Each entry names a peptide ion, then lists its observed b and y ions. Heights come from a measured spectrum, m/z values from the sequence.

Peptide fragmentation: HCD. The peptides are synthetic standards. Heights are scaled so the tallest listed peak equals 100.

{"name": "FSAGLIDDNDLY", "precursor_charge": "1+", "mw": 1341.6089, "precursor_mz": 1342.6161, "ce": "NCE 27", "mz": [295.165, 363.166, 476.250, 589.334, 704.361, 754.289, 819.388, 867.373, 933.431, 980.457, 1037.479, 1048.458, 1108.516, 1161.542, 1195.548], "y": [7, 20, 92, 64, 35, 8, 33, 33, 16, 5, 14, 100, 22, 35, 3], "label": ["y2", "b4", "b5", "b6", "b7", "y6", "b8", "y7", "b9", "y8", "y9", "b10", "y10", "b11", "y11"]}

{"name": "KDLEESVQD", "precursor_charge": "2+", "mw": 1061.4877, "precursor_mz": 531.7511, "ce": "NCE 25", "mz": [134.045, 244.129, 262.103, 351.669, 357.213, 361.172, 401.203, 448.204, 465.232, 486.256, 577.246, 615.298, 702.330, 706.289, 801.399, 929.457], "y": [25, 3, 65, 5, 7, 4, 15, 6, 22, 11, 4, 21, 42, 1, 100, 20], "label": ["y1", "b2", "y2", "b6 2+", "b3", "y3", "b7 2+", "y4", "b8 2+", "b4", "y5", "b5", "b6", "y6", "b7", "b8"]}

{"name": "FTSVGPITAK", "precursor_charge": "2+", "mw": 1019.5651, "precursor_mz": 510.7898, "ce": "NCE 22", "mz": [147.113, 218.150, 249.123, 293.682, 319.198, 336.155, 343.216, 386.732, 435.224, 437.256, 492.245, 529.334, 586.356, 685.424, 702.382, 772.456, 803.430, 873.504], "y": [1, 2, 45, 1, 4, 3, 1, 4, 3, 5, 1, 10, 46, 16, 1, 100, 1, 14], "label": ["y1", "y2", "b2", "y6 2+", "y3", "b3", "y7 2+", "y8 2+", "b4", "y9 2+", "b5", "y5", "y6", "y7", "b7", "y8", "b8", "y9"]}

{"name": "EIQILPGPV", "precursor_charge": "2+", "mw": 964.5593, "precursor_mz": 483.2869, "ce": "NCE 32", "mz": [215.139, 369.213, 371.193, 482.297, 484.277, 597.361], "y": [100, 60, 41, 15, 21, 15], "label": ["y2", "y4", "b3", "y5", "b4", "b5"]}

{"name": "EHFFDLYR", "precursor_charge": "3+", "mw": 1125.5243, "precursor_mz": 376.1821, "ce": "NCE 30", "mz": [175.119, 267.109, 338.182, 414.177, 451.266, 566.293], "y": [65, 48, 100, 39, 29, 7], "label": ["y1", "b2", "y2", "b3", "y3", "y4"]}

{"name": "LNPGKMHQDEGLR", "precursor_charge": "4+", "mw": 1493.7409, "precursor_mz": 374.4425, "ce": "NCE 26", "mz": [175.119, 228.134, 288.203, 345.224, 423.212, 427.709, 461.226, 474.267, 493.230, 557.277, 585.788, 589.294, 634.314, 717.353, 854.411, 985.452], "y": [19, 12, 6, 24, 100, 13, 6, 15, 16, 5, 43, 16, 26, 15, 5, 2], "label": ["y1", "b2", "y2", "y3", "y11 3+", "y7 2+", "y12 3+", "y4", "y8 2+", "y9 2+", "y10 2+", "y5", "y11 2+", "y6", "y7", "y8"]}

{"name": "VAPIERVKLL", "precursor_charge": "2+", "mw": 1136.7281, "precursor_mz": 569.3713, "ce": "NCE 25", "mz": [132.102, 171.113, 245.186, 268.166, 373.281, 381.250, 447.282, 472.349, 484.319, 503.824, 510.292, 519.837, 628.450, 666.393, 757.493, 765.462, 870.577, 893.557, 967.630, 1006.641, 1038.667], "y": [1, 6, 4, 1, 1, 1, 1, 1, 100, 9, 1, 9, 1, 1, 1, 1, 1, 2, 7, 1, 1], "label": ["y1", "b2", "y2", "b3", "y3", "b4", "b8 2+", "y4", "y8 2+", "b9 2+", "b5", "y9 2+", "y5", "b6", "y6", "b7", "y7", "b8", "y8", "b9", "y9"]}

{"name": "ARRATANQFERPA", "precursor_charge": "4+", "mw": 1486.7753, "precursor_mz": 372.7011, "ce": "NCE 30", "mz": [187.108, 192.627, 278.669, 310.164, 314.188, 343.209, 371.209, 435.239, 472.251, 573.294, 619.320, 741.411], "y": [29, 4, 8, 2, 19, 35, 100, 54, 100, 2, 26, 2], "label": ["y2", "b3 2+", "b5 2+", "y5 2+", "b6 2+", "y3", "b7 2+", "b8 2+", "y4", "b10 2+", "y5", "b7"]}

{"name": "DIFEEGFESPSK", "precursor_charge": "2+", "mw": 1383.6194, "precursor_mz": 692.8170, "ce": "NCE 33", "mz": [147.113, 229.118, 234.145, 331.198, 376.185, 376.187, 418.230, 547.272, 694.341, 751.362, 880.405, 1009.447, 1156.516], "y": [52, 94, 27, 91, 26, 26, 69, 30, 24, 89, 100, 67, 71], "label": ["y1", "b2", "y2", "y3", "y7 2+", "b3", "y4", "y5", "y6", "y7", "y8", "y9", "y10"]}

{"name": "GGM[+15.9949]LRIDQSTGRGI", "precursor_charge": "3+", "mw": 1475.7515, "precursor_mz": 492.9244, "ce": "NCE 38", "mz": [115.050, 132.102, 189.123, 252.150, 262.086, 266.139, 295.666, 345.224, 375.170, 380.195, 402.246, 503.294, 531.271, 551.802, 590.326, 608.344, 644.355, 681.862, 710.372, 718.384, 759.382, 833.411, 887.440, 946.495, 974.472], "y": [17, 4, 8, 6, 26, 8, 1, 4, 1, 3, 80, 89, 24, 41, 100, 57, 6, 6, 2, 24, 18, 10, 3, 6, 1], "label": ["b2", "y1", "y2", "y5 2+", "b3", "b5 2+", "y6 2+", "y3", "b4", "b7 2+", "y4", "y5", "b5", "y10 2+", "y6", "y11 2+", "b6", "y12 2+", "y13 2+", "y7", "b7", "y8", "b8", "y9", "b9"]}

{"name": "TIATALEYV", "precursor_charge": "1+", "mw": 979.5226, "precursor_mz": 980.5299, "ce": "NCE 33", "mz": [215.139, 281.150, 286.176, 387.224, 458.261], "y": [100, 44, 96, 52, 85], "label": ["b2", "y2", "b3", "b4", "b5"]}